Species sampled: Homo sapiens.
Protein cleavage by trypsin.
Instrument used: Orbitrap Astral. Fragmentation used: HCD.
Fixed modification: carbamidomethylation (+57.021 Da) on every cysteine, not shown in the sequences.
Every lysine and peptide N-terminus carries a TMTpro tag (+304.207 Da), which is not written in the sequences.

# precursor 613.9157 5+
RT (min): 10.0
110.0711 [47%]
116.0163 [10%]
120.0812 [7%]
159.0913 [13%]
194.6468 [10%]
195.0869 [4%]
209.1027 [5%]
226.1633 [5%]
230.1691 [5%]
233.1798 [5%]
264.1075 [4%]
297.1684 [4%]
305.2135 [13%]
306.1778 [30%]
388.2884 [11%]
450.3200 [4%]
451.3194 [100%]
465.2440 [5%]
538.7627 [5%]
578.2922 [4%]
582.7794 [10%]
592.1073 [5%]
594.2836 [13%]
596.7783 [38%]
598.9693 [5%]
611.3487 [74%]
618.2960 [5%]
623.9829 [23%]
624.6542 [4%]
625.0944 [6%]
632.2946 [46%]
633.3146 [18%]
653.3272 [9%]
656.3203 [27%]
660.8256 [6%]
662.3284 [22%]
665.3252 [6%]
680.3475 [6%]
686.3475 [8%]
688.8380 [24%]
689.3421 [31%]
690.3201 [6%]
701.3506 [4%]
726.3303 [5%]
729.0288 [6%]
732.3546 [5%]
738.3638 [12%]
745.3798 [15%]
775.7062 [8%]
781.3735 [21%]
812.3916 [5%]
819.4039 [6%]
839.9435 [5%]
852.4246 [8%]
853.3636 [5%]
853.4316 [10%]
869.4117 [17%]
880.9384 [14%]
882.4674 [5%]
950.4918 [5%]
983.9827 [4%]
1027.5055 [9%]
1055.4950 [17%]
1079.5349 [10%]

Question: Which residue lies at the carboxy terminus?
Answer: K, that is, lysine.

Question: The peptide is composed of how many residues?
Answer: Peptide length = 21 residues.

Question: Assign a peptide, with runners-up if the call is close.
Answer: CEAFGWHAIIVDGHSVEELCK (prob. 99%)

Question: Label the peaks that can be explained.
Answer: 451.3194 y1; 226.1633 y1(2+); 611.3487 y2; 306.1778 y2(2+); 465.2440 b1; 594.2836 b2; 665.3252 b3; 812.3916 b4; 869.4117 b5; 1055.4950 b6; 596.7783 b7(2+); 632.2946 b8(2+); 688.8380 b9(2+); 745.3798 b10(2+); 852.4246 b12(2+); 880.9384 b13(2+); 633.3146 b14(3+); 662.3284 b15(3+); 738.3638 b17(3+); 781.3735 b18(3+); 983.9827 b15-H2O(2+); 195.0869 GH internal; 209.1027 HA internal; 110.0711 imm H; 120.0812 imm F; 159.0913 imm W; 305.2135 tag ion; 689.3421 b9(2+)+i